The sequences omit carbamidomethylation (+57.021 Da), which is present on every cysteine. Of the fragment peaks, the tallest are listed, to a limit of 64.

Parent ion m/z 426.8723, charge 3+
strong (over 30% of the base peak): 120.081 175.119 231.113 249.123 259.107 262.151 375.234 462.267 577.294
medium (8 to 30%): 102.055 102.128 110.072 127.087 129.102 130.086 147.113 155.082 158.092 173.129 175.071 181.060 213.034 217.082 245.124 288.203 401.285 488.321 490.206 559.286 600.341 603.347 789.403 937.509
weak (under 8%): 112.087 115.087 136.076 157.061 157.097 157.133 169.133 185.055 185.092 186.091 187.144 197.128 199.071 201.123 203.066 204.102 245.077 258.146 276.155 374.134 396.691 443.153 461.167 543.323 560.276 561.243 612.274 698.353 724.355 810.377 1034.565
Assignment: RM(+15.99)GEADDSLLR
ID confidence: high
Mods: oxidation on M2; Formula: C50H87N17O20S; Error: -6.5 ppm; Bonds covered: 7 of 10; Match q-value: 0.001; Protein match: Small ribosomal subunit protein eS21 (rps21, Q7ZUG5); Residues: 61-71; Observed mass: 1277.595 Da
Fragment annotation: 102.055 imm. E, 112.087 imm. R-NH3, 158.092 y1-NH3, 175.119 y1, 288.203 y2, 401.285 y3, 488.321 y4, 490.206 b4, 561.243 b5, 603.347 y5, 612.274 b6-CH4SO, 789.403 y7

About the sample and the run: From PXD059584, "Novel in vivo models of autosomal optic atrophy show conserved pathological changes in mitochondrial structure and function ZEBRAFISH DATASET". The specimen is from Danio rerio. Enzyme used for proteolysis: trypsin. Tandem mass spectra were obtained on Q Exactive. Fragment peaks have been charge-reduced to 1+ wherever their charge could be determined.